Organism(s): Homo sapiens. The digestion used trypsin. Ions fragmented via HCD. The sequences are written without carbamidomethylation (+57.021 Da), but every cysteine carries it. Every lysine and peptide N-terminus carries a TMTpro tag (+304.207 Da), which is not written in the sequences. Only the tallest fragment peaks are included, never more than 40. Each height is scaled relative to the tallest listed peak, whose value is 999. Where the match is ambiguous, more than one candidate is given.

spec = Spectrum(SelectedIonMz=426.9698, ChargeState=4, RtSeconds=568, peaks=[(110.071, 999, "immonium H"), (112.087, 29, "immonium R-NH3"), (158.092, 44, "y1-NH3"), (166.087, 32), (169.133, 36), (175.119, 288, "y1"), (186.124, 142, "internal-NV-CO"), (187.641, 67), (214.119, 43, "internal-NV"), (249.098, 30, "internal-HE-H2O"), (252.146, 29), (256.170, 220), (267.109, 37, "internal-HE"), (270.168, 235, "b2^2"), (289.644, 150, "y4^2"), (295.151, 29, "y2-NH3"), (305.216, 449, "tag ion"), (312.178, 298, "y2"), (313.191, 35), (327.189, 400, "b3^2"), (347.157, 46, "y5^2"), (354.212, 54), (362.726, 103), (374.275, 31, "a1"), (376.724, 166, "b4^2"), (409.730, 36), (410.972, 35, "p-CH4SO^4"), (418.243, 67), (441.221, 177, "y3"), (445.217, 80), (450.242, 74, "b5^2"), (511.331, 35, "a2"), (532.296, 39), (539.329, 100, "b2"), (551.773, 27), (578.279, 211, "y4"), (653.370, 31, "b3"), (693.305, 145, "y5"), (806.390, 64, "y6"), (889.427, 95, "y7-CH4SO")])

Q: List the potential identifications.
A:
  PHNVM[Oxidation]IDHEHR	secure

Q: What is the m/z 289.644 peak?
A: The signal at m/z 289.644 is annotated y4^2: the last 4 residues (HEHR), charge 2+.